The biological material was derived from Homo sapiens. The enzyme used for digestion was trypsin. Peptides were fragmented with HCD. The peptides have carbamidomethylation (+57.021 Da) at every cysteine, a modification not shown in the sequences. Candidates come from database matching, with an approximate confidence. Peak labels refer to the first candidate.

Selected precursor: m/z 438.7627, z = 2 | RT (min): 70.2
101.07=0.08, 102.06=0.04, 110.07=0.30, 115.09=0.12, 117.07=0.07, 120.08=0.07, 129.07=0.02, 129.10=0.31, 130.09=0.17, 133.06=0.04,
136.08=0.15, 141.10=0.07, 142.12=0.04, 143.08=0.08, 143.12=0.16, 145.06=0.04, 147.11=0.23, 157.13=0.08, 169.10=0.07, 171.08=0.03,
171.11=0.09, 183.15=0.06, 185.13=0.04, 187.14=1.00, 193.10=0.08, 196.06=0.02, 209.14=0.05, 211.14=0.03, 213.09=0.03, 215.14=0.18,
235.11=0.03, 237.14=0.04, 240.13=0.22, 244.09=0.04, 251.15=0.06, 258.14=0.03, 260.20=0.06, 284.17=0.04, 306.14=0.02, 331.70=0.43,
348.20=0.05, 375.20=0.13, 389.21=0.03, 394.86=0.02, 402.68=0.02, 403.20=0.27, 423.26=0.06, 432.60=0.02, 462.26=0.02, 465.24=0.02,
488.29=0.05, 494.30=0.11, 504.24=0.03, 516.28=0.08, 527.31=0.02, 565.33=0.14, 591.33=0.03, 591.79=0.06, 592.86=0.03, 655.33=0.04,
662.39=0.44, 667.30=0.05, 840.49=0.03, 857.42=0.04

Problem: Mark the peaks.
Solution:
y1 +K: 147.11
y2 +I: 260.20
y3 +Y: 423.26
y4 +A: 494.30
y5 +A: 565.33
y6 +P: 662.39
y6^2: 331.70
b2 +TL: 215.14
y1-H2O: 129.10
y1-NH3: 130.09
a2: 187.14
AA-CO internal: 115.09
PA-CO internal: 141.10
AA internal: 143.08
PA internal: 169.10
LP-CO internal: 183.15
LP internal: 211.14
AY internal: 235.11
PAA internal: 240.13
AAY internal: 306.14
PAAY internal: 403.20
PAAYI internal: 516.28
Y immonium: 136.08

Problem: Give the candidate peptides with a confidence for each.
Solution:
* TLPAAYIK - almost certain
Looks chimeric with: SGLTPLHVAAHYDNQK/4 at m/z 438.48, with b2 145.06, b3 258.14, y3 389.21, y4 504.24, y5 667.30